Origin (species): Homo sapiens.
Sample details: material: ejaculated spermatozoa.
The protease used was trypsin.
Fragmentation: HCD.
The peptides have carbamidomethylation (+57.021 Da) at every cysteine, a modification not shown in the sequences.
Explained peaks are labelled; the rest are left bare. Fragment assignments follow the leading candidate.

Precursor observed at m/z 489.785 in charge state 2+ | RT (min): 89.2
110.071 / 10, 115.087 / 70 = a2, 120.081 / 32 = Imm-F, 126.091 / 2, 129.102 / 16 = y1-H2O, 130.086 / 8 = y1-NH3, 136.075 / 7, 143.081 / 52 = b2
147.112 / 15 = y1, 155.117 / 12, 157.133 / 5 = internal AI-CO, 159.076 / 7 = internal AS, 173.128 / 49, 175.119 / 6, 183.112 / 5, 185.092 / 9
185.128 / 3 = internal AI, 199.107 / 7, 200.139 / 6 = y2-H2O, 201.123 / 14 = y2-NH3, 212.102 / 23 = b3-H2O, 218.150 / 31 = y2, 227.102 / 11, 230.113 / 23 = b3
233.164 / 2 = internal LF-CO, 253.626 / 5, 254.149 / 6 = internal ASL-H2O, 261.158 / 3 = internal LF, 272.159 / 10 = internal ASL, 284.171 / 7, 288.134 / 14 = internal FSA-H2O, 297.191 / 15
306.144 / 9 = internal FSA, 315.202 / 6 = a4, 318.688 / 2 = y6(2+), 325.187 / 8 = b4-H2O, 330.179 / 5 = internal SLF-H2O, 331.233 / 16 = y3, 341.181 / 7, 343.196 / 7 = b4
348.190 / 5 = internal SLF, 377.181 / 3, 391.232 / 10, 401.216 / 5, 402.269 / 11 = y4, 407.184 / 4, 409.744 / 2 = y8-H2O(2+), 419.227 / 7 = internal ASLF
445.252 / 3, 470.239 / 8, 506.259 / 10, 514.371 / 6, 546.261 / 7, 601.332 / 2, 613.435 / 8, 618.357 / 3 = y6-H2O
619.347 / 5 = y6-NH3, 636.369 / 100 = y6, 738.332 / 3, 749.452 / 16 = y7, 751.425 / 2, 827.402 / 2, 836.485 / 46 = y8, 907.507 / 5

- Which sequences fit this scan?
  AASLFSAIAK
ID confidence: 99%
Alternatives: none found

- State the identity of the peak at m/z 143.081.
  m/z 143.081 corresponds to b2, i.e. the first 2 residues (AA), charge 1+.

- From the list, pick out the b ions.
  b2, b3 and b4.